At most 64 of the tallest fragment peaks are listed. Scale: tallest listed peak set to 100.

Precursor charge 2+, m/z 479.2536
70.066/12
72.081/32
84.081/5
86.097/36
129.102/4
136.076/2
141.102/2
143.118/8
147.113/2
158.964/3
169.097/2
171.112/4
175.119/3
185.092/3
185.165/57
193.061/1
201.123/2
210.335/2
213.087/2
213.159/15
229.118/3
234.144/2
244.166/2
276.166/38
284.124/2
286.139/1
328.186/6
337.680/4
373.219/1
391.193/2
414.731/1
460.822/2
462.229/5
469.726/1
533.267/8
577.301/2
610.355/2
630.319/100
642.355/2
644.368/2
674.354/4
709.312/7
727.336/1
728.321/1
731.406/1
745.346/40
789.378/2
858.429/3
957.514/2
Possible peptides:
#1 VIDPAADTR (99%)
Elemental formula: C40H68N12O15; Calculated monoisotopic mass: 956.4927 Da; Precursor error: -0.1 ppm; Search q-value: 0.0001; Protein match: Uncharacterized protein (NVIE_029910, A0A060HP49); Species: Nitrososphaera viennensis; Stretches of unproven order: none
Explained peaks: P immonium at 70.066, V immonium at 72.081, L/I immonium at 86.097, internal-PA-CO at 141.102, internal-PA at 169.097, y1 at 175.119, internal-DP-CO at 185.092, a2 at 185.165, internal-ID-CO at 201.123, internal-DP at 213.087, b2 at 213.159, internal-ID at 229.118, y2 at 276.166, internal-DPA at 284.124, b3 at 328.186, y3 at 391.193, y4 at 462.229, y5 at 533.267, y6 at 630.319, y7-H2O at 727.336, y7-NH3 at 728.321, y7 at 745.346, y8 at 858.429

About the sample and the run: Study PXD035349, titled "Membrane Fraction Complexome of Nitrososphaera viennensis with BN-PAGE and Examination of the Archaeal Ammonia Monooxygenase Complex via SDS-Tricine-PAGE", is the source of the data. Taxon: Nitrososphaera viennensis EN76. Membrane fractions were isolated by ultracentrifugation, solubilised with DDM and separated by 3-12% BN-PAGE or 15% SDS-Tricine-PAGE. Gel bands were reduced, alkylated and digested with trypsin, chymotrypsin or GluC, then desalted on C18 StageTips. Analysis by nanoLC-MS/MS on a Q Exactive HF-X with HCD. Recorded for this sample: strain: EN76; material: membrane fraction; medium: freshwater medium with ammonium chloride and pyruvate; setting: continuous bioreactor culture; extract: n-dodecyl-beta-D-maltoside solubilised membrane proteins, gel bands. Proteins were cut into peptides with trypsin. Multiply charged fragments may be listed at their singly charged m/z, since the data were charge-deconvoluted.